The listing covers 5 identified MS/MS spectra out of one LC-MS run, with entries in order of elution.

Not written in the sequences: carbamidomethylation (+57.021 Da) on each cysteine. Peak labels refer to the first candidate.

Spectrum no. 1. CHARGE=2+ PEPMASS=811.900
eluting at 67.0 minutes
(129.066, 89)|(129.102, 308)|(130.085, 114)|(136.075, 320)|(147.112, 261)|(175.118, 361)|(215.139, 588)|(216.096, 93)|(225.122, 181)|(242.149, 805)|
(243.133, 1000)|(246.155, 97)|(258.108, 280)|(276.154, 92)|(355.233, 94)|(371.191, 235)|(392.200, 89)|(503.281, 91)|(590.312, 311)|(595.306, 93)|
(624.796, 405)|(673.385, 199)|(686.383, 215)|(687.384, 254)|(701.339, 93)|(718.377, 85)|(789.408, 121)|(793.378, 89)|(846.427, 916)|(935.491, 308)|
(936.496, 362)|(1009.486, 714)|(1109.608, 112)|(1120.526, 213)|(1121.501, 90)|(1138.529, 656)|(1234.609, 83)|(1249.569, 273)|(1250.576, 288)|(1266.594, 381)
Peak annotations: 129.066: int. GA | 129.102: y1-H2O+ | 130.085: y1-NH3+ | 136.075: imm(Y) | 147.112: y1+ | 215.139: a2+ | 216.096: int. QS | 225.122: b2-H2O+ | 242.149: int. IQ | 243.133: b2+ | 258.108: int. QE | 276.154: y2+ | 355.233: int. LIQ | 371.191: int. IQE | 503.281: y5+ | 590.312: y6+ | 595.306: b5-H2O+ | 624.796: y12-H2O++ | 701.339: y7-NH3+ | 718.377: y7+ | 789.408: y8+ | 846.427: y9+ | 1009.486: y10+ | 1120.526: y11-H2O+ | 1121.501: y11-NH3+ | 1138.529: y11+ | 1249.569: y12-NH3+ | 1250.576: y12-NH3+ iso1 | 1266.594: y12+
What it could be:
* ELIQEYGAQSGGLEK as its M+1 isotope (90%)
Mods: none; Neutral mass: 1621.785 Da (M+1 peak); Residues whose order the peaks leave open: E1-L2, G11-L13

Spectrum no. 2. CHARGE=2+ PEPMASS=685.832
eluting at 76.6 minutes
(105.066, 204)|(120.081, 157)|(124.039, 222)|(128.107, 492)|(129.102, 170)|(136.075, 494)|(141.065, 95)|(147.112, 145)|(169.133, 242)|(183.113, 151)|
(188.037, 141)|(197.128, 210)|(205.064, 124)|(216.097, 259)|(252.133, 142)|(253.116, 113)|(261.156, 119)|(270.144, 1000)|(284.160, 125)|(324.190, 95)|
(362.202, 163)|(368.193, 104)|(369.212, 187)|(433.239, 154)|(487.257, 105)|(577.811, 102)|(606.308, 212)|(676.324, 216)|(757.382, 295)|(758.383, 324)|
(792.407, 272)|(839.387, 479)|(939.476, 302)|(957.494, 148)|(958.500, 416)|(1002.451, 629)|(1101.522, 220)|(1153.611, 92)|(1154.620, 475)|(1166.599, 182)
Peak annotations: 128.107: a1+ | 129.102: y1-H2O+ | 136.075: imm(Y) | 147.112: y1+ | 216.097: int. TGG | 252.133: b2-H2O+ | 253.116: b2-NH3+ | 261.156: y3+ | 270.144: b2+ | 362.202: y4+ | 369.212: b3+ | 433.239: y5+ | 676.324: y7+ | 839.387: y8+ | 1002.451: y9+ | 1101.522: y10+
What it could be:
* (+42.01)-INVYYNEATGGK (99%)
Mods: acetylation on the N-terminus; Neutral mass: 1369.649 Da; Residues whose order the peaks leave open: I1-N2, N6-E7

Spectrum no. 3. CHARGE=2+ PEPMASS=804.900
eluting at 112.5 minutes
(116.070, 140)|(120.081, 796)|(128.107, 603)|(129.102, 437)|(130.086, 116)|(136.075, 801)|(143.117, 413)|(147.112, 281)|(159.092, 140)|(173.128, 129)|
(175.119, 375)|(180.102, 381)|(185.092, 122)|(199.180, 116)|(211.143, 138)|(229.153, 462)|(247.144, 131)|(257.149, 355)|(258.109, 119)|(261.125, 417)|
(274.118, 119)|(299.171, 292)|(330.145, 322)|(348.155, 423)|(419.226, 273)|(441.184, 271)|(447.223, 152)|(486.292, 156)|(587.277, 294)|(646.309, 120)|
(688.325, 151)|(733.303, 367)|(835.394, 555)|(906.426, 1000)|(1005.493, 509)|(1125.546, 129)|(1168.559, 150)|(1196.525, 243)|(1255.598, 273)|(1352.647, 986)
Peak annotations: 120.081: imm(F) | 128.107: a1+ | 136.075: imm(Y) | 175.119: y1+ | 185.092: int. PS | 229.153: a2+ | 257.149: b2+ | 330.145: int. PSY-H2O | 348.155: int. PSY | 419.226: int. VAFT | 447.223: int. PSYV | 587.277: y5+ | 688.325: y6+ | 835.394: y7+ | 906.426: y8+ | 1005.493: y9+ | 1168.559: y10+ | 1255.598: y11+ | 1352.647: y12+
What it could be:
* (+42.01)-ITPSYVAFTPEGER (99%)
Mods: acetylation on the N-terminus; Neutral mass: 1607.785 Da; Residues whose order the peaks leave open: I1-T2, P10-E13

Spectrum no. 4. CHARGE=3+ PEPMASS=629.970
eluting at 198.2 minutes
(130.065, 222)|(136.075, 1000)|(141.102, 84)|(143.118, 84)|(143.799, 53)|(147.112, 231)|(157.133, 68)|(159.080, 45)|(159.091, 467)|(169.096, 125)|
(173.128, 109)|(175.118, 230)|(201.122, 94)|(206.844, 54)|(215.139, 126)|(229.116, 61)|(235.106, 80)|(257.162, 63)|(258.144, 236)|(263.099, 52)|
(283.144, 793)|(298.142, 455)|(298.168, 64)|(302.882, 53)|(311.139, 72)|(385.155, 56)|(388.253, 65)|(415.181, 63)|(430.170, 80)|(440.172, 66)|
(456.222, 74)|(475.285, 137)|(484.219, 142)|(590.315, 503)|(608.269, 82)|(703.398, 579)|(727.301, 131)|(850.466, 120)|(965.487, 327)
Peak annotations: 136.075: imm(Y) | 141.102: int. PA-CO | 147.112: y1+ | 159.091: imm(W) | 169.096: int. PA | 173.128: int. SL-CO | 201.122: int. SL | 229.116: int. LD | 257.162: y2-H2O+ | 258.144: y2-NH3+ | 283.144: a2+ | 311.139: b2+ | 388.253: y3+ | 430.170: int. WQD | 475.285: y4+ | 484.219: int. PAEW | 590.315: y5+ | 608.269: b5+ | 703.398: y6+ | 727.301: int. PAEWQD | 850.466: y7+ | 965.487: y8+
What it could be:
* FYPAEWQDFLDSLQK as its M+1 isotope (90%)
Mods: none; Neutral mass: 1886.888 Da (M+1 peak); Residues whose order the peaks leave open: F1-Y2, P3-E5, W6-Q7, L13-Q14

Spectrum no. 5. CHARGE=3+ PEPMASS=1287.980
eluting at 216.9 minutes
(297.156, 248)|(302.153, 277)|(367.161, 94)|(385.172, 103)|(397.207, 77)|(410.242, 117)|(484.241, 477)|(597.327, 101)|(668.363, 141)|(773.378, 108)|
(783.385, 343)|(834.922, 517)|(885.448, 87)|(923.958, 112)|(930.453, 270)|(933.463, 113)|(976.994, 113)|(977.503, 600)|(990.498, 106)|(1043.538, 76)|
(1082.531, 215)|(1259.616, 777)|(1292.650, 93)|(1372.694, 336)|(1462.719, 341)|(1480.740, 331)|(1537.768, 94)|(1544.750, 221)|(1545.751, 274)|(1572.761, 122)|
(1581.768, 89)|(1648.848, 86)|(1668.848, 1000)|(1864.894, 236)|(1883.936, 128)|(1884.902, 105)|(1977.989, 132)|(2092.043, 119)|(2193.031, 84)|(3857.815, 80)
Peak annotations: 297.156: int. PAQ | 302.153: b3+ | 385.172: int. PASE | 397.207: y3+ | 410.242: int. PAQI | 484.241: y4+ | 597.327: y5+ | 668.363: y6+ | 783.385: y7+ | 834.922: y15++ | 885.448: y16++ | 923.958: b19-H2O++ | 930.453: y8+ | 933.463: y17-H2O++ | 990.498: y18-NH3++ | 1043.538: y9+ | 1082.531: b11+ | 1259.616: y11+ | 1292.650: b13+ | 1372.694: y12+ | 1462.719: b15-H2O+ | 1480.740: b15+ | 1545.751: y29++ | 1572.761: y30-NH3++ | 1648.848: b17+ | 1668.848: y15+ | 1864.894: b19+ | 1883.936: y17+ | 1977.989: b20+ | 2092.043: b21+
What it could be:
* VMAVDALASSHPLSTPASEINTPAQISELFDAISYSK as its M+1 isotope (90%)
Mods: none; Neutral mass: 3860.918 Da (M+1 peak); Residues whose order the peaks leave open: V1-A3, V4-A8, S9-H11, P12-L13, S14-T15, P16-A17, S18-E19, P23-Q25, S27-E28, Y35-K37

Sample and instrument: This one is from Homo sapiens. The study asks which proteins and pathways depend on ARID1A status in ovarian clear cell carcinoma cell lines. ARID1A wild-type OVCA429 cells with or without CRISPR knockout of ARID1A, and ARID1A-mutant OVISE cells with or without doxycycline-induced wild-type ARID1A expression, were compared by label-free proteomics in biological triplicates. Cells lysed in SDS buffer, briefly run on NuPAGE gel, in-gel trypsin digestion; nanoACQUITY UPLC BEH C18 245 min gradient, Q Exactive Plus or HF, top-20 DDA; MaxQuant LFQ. Recorded for this sample: material: cultured cells; medium: RPMI 1640 with 10% fetal calf serum. The proteins had been digested by trypsin. The method of fragmentation was HCD.